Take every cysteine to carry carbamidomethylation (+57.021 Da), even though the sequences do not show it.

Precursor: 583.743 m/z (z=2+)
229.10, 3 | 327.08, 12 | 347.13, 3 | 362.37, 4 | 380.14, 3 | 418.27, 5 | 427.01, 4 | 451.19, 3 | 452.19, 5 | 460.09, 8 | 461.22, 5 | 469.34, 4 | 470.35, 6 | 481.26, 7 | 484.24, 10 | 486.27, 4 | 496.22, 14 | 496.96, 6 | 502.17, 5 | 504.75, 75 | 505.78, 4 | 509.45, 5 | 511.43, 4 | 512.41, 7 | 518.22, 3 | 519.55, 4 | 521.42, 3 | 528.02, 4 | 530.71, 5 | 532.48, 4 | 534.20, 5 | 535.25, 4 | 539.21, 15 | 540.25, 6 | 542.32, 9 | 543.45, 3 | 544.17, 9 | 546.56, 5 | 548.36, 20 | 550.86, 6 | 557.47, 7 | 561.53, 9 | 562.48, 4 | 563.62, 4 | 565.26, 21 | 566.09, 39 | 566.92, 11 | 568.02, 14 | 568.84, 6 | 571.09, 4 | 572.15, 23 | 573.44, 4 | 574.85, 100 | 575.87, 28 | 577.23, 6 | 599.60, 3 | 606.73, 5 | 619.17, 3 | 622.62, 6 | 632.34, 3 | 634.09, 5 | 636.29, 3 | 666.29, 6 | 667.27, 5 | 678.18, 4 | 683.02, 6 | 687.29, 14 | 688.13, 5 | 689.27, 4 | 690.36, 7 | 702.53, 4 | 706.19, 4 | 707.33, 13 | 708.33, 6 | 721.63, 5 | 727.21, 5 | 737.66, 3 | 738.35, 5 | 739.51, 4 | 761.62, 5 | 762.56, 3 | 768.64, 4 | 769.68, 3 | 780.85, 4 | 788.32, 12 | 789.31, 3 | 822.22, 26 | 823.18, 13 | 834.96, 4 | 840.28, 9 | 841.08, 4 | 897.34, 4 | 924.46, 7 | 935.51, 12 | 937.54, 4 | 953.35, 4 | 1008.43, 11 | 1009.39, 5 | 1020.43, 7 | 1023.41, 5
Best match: ASWDMDNAEK
Confidence: 0.99
Other contenders: none found
Monoisotopic mass: 1165.4710 Da; Explained intensity: 37%; Source protein: peptidylprolyl isomerase (KP509_39G059500, A0A8T2Q1T4); Residues: 393-402; Protein's organism: Ceratopteris richardii; Residues whose order the peaks leave open: M5-D6, A8-E9
Identified fragments: 574.85: p-H2O^2, 504.75: y8^2, 822.22: y7, 548.36: y9^2, 539.21: y9-H2O^2, 823.18: y7+i, 707.33: y6, 327.08: b3-H2O, 1008.43: y8, 460.09: b4, 1020.43: b9, 708.33: y6+i, 1009.39: y8+i, 706.19: b6, 347.13: y3

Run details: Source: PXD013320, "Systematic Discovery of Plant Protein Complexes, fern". The sample analysed here came from Ceratopteris richardii. Experimental condition: run type: fraction series; material: frond extract; extract: native extract, size exclusion chromatography. Proteins were subjected to digestion with trypsin. The mass spectrometer was Orbitrap Fusion. The fragment scans are low resolution (about ±0.5 m/z).